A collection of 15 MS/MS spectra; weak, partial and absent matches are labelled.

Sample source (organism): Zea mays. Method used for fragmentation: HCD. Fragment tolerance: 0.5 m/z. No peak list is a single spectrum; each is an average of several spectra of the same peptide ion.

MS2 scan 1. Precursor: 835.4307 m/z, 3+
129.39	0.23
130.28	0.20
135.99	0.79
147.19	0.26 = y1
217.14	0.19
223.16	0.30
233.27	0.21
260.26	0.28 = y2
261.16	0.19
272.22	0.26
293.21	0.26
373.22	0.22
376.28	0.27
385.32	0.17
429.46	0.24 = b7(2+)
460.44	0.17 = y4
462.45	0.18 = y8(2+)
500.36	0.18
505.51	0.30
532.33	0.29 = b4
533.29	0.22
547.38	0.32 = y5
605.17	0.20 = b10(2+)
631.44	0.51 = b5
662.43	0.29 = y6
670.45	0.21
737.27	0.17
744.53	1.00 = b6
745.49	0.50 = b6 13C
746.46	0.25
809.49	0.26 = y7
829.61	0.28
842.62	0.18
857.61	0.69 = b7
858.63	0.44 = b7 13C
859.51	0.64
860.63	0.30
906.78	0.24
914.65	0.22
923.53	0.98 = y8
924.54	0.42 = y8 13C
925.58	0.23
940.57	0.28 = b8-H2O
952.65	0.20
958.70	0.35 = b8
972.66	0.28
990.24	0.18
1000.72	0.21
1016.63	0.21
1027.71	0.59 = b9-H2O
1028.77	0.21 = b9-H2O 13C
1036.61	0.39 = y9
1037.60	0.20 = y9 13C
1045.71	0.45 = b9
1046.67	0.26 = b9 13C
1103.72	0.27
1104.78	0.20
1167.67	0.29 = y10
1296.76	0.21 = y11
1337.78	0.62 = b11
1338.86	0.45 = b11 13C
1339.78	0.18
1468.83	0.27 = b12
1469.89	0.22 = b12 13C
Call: IRFDVLLTSYEMINM[Oxidation]DSSILK
Confidence: very strong, 99%

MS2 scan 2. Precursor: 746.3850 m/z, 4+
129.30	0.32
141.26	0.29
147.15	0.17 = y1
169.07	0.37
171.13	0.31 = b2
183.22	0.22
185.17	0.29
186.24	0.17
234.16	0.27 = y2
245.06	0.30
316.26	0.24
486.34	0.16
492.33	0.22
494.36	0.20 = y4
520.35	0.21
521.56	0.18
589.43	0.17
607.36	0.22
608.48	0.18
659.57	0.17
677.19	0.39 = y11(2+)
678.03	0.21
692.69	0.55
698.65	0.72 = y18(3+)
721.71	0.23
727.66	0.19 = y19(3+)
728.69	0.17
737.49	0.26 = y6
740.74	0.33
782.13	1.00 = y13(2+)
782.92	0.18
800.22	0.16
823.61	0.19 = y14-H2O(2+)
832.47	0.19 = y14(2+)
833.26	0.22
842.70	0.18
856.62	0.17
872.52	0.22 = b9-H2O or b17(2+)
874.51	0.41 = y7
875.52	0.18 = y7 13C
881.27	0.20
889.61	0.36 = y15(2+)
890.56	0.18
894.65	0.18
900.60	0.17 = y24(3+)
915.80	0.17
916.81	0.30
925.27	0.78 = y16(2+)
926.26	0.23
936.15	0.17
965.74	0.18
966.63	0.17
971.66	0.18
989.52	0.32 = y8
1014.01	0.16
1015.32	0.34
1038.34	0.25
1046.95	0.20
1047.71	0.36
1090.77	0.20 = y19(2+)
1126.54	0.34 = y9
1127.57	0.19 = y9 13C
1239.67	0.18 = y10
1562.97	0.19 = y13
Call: IGLPAFGFSPM[Oxidation]ANTPILLHDHNEFLSK
Confidence: very strong, 99%

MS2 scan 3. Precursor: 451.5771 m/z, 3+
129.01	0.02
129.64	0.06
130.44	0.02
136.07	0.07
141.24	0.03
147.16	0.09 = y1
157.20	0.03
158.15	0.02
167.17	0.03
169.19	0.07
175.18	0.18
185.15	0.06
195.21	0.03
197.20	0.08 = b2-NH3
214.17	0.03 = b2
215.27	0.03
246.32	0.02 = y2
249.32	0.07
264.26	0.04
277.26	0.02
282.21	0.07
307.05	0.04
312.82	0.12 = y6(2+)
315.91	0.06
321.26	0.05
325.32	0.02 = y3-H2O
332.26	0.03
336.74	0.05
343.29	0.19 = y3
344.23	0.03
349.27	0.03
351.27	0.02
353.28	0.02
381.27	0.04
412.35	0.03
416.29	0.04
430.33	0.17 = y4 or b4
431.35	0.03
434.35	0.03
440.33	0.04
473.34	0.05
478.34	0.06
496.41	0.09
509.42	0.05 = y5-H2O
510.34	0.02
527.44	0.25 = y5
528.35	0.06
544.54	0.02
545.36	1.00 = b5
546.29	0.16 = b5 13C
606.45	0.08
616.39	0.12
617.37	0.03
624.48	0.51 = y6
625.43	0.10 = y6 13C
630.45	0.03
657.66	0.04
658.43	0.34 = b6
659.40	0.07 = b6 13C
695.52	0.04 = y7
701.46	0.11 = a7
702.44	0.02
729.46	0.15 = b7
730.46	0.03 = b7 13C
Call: GRTDDIAPPSPVK
Confidence: very strong, 99%

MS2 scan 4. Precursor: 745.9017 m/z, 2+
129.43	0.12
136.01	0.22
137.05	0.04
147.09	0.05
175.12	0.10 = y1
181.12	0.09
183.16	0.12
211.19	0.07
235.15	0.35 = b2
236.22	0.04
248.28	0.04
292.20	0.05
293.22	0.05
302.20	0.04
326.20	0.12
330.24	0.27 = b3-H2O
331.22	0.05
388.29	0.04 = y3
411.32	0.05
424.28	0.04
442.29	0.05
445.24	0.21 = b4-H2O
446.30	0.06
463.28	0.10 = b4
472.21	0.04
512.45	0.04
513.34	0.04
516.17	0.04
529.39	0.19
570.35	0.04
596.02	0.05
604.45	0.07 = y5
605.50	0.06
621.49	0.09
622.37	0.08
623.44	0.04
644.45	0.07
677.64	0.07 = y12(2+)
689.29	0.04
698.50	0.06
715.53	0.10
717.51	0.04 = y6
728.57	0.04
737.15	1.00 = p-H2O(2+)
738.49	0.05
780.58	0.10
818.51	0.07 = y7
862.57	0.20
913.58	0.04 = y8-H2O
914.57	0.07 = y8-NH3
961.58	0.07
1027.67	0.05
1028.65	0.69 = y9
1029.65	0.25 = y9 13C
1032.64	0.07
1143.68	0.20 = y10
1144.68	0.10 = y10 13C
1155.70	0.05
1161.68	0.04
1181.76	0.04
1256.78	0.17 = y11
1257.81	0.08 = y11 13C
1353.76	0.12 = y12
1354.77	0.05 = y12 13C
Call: HPLDPLTISEVNR
Confidence: very strong, 99%

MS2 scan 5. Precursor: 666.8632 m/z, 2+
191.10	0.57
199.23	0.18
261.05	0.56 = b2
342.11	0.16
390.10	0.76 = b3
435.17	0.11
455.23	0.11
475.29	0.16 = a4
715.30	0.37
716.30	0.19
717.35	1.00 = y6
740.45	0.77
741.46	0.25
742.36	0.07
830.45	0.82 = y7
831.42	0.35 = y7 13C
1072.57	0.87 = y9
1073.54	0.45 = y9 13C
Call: IM[Oxidation]ELISVLDQR
Confidence: strong, 90%

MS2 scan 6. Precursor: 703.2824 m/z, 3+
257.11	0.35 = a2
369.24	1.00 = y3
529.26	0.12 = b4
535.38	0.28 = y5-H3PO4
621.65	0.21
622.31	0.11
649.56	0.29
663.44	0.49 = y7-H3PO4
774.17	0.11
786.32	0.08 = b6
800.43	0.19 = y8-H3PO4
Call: FHDEQEGYGM[Oxidation]HAGPS[Phospho]PPR
Confidence: strong, 90%

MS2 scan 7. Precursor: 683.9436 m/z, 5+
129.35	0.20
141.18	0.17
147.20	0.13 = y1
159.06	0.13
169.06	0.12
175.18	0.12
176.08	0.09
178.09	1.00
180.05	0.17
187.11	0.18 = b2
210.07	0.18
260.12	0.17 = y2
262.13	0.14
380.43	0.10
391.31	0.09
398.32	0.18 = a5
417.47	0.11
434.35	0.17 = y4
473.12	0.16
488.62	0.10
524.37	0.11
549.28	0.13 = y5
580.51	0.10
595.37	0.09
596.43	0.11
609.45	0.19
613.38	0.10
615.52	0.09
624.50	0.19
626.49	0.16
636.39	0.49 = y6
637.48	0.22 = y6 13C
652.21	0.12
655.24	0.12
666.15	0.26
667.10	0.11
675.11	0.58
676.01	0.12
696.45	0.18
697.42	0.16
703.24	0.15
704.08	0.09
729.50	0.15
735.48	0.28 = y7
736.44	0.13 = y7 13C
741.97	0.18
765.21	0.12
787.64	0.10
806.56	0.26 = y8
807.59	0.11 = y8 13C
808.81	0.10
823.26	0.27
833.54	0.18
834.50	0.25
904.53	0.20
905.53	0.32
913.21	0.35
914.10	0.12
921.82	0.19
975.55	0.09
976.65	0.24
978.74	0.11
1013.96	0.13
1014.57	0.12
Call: GEAPATGAPPTPQAHHQHHHPAAPTIAVSDSSLK
Confidence: strong, 90%

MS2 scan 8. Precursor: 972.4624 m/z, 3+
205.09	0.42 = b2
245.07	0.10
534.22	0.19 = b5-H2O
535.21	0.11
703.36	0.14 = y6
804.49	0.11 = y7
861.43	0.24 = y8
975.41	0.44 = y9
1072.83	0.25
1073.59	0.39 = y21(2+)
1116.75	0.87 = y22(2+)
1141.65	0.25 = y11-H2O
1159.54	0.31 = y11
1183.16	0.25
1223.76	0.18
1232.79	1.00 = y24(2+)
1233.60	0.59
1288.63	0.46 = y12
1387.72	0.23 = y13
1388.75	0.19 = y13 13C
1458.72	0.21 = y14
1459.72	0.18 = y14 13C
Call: FGFVTMSTAEEAN[Deamidated]AAVEALNGTEVGDRK
Confidence: strong, 90%

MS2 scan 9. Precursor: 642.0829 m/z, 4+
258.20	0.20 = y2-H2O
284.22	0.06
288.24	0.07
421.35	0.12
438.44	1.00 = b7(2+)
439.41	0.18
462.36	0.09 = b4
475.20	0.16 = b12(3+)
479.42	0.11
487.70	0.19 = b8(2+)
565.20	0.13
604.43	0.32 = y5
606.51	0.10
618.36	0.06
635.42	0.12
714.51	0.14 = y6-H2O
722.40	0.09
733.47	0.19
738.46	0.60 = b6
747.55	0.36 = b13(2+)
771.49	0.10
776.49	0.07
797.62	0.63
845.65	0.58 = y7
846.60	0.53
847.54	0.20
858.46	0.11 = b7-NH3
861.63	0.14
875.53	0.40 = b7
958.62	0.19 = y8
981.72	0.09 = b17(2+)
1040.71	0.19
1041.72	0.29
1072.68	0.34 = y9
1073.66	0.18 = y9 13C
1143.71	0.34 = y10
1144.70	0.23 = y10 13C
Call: KADFEFHVPDVHANLLQTNLEK
Confidence: strong, 90%

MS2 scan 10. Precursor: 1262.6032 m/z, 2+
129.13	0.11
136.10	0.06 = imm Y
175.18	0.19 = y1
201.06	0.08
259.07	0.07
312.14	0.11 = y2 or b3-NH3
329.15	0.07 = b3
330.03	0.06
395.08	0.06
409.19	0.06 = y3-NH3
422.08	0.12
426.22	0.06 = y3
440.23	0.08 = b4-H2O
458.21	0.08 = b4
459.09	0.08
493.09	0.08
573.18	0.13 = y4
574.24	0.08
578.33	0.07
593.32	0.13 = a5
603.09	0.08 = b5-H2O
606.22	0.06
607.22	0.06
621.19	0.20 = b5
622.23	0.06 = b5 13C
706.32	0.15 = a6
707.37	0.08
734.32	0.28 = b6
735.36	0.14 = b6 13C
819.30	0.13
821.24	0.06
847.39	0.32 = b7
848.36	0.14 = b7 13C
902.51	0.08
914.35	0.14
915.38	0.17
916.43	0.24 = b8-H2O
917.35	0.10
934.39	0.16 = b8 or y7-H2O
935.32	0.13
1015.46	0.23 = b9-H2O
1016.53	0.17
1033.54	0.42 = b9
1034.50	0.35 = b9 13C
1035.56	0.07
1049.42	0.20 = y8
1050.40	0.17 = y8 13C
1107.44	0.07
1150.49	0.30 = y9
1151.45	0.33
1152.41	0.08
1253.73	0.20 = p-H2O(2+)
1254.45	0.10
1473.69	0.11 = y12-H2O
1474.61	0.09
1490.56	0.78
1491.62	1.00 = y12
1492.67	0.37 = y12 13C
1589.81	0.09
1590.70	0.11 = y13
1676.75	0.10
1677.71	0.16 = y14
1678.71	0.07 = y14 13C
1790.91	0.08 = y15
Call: KAEEYLLSVPQ[Deamidated]DTPYSEFNHR
Confidence: very strong, 99%
Taxon: Zea mays

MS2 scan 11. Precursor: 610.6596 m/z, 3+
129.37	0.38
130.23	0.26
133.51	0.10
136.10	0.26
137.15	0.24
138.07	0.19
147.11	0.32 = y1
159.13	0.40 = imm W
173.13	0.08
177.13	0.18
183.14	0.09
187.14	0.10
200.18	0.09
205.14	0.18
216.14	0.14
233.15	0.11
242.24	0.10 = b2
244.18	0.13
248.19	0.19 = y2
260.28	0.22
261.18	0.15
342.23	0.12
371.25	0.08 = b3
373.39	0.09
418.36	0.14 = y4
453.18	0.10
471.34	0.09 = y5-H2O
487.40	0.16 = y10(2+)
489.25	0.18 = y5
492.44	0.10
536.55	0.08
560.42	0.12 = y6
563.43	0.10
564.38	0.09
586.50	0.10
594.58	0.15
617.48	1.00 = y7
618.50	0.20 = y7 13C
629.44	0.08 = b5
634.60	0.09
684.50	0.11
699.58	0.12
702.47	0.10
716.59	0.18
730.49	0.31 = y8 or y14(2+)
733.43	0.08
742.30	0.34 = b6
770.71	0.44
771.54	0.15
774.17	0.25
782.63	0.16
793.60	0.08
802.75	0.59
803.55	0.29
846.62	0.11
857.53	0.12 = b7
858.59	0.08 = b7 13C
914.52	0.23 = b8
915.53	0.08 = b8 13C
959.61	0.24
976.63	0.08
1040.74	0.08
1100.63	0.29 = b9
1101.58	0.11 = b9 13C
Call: KLEEELN[Deamidated]GWLGAAGLTK
Confidence: very strong, 99%

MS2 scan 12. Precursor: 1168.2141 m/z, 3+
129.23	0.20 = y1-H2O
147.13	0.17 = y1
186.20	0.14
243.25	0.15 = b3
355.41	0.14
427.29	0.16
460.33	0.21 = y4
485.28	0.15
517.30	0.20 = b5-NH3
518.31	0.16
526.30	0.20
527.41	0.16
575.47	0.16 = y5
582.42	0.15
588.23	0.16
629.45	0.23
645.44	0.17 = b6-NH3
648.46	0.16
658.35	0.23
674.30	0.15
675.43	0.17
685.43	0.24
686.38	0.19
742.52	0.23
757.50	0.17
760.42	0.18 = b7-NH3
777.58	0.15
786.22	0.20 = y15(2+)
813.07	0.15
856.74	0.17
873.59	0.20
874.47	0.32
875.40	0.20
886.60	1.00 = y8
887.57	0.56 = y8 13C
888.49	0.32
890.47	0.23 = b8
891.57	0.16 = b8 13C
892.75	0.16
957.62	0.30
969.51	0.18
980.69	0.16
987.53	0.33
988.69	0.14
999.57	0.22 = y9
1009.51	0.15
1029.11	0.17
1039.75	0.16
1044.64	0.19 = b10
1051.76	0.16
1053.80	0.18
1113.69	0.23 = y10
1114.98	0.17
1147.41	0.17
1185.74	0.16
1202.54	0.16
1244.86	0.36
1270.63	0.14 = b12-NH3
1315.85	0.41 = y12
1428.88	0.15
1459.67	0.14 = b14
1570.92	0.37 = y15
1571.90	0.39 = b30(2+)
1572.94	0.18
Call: GGQQYQDLGPENATEN[Deamidated]TQPASMANIPDVDVITK
Confidence: very weak, 25%
Could also be: GGQQYQDLGPEN[Deamidated]ATENTQPASMANIPDVDVITK (very weak, 20%); GGQQYQDLGPENATENTQPASMAN[Deamidated]IPDVDVITK (very weak, 15%); GGQQYQDLGPENATENTQ[Deamidated]PASMANIPDVDVITK (very weak, 15%)
The site of the modification is ambiguous.

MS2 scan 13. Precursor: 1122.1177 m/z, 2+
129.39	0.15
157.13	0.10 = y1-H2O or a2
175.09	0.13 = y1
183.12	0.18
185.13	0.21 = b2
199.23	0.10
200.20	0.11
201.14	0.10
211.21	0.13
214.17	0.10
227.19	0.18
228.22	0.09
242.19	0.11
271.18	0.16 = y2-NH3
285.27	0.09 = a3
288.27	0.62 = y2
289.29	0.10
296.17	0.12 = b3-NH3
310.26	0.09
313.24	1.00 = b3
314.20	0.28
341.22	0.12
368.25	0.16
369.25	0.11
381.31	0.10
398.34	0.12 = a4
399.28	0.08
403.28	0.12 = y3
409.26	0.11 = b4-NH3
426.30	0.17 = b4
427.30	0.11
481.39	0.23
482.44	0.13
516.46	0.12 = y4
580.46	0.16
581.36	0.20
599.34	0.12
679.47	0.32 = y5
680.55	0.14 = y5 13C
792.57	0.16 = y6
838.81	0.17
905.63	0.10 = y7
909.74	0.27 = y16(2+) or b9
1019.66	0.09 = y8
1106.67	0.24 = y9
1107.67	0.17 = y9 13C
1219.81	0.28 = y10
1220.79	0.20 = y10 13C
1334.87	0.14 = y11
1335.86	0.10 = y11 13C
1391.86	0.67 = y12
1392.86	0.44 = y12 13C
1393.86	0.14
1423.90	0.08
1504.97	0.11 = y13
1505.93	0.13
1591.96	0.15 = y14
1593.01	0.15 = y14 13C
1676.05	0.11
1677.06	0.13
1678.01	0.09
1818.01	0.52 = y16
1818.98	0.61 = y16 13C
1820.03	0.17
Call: IAQLPESIGDLSNLIYLDLR
Confidence: very strong, 99%

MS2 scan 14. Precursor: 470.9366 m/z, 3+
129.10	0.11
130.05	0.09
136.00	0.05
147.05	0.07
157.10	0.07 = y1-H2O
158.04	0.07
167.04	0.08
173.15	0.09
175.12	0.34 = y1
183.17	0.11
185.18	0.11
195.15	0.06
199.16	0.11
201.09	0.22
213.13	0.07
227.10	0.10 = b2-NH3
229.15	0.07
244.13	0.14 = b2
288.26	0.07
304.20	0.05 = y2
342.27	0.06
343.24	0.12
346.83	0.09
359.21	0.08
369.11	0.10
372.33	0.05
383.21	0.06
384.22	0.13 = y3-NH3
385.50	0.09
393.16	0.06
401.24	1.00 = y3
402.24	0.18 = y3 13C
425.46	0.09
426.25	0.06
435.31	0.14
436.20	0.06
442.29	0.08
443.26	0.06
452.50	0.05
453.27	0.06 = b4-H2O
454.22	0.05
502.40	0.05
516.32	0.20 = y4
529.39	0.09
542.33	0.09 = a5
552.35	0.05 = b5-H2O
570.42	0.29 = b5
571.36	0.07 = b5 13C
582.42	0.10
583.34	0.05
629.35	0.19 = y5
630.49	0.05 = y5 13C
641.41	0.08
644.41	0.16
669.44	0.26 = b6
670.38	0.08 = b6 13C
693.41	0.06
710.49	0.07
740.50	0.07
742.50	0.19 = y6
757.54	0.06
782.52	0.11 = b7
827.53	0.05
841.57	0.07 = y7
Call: KDQVVVLLDPER
Confidence: very strong, 99%

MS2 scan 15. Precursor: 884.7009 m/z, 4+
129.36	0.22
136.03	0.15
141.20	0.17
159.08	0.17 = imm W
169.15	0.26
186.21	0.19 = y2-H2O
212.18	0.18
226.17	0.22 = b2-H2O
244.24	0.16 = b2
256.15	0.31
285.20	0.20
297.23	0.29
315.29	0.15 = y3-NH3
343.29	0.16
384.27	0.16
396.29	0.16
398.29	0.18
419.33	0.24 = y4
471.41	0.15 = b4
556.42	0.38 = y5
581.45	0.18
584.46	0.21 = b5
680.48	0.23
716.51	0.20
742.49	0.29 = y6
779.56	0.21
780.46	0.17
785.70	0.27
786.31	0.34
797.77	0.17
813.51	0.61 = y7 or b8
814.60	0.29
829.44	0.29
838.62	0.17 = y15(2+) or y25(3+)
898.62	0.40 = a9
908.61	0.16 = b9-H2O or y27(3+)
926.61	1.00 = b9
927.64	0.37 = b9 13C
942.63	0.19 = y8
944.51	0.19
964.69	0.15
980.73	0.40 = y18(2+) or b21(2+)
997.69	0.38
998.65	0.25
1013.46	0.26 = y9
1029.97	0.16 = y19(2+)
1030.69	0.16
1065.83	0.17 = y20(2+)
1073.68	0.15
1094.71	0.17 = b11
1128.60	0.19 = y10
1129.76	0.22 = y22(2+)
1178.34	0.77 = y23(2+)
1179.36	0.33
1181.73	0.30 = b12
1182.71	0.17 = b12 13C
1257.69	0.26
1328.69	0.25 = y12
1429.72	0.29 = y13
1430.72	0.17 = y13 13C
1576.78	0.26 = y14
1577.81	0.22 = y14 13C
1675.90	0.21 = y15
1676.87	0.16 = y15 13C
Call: KDQVIATGLPASPGAAVGQVVFTAEDAEAWHSQGK
Confidence: very strong, 99%
Taxon: Zea mays